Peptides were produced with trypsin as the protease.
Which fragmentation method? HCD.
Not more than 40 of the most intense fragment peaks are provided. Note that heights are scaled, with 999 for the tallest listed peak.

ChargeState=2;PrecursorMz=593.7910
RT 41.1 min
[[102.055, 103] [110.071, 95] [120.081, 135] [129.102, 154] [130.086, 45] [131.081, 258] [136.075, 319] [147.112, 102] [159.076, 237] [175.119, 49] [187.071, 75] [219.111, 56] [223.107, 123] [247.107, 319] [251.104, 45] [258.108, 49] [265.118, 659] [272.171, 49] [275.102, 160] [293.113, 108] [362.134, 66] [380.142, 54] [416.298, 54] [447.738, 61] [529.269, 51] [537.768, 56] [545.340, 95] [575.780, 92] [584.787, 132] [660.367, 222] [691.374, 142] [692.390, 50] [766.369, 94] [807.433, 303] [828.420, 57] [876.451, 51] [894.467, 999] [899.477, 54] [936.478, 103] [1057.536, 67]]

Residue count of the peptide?
Residues: 9.

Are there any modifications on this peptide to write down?
Yes. Present: acetylation on the N-terminus.

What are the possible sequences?
[Acetyl]-SYSFDEIRK, probability 0.99

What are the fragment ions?
- 102.055: a1+
- 120.081: Imm-F
- 129.102: y1-H2O+
- 130.086: y1-NH3+
- 136.075: Imm-Y
- 147.112: y1+
- 223.107: internal-YS-CO
- 251.104: internal-YS
- 265.118: a2+
- 275.102: b2-H2O+
- 293.113: b2+
- 362.134: b3-H2O+
- 380.142: b3+
- 416.298: y3+
- 447.738: y7++
- 529.269: y8++
- 545.340: y4+
- 584.787: p-H2O++
- 660.367: y5+
- 807.433: y6+
- 876.451: y7-H2O+
- 894.467: y7+
- 1057.536: y8+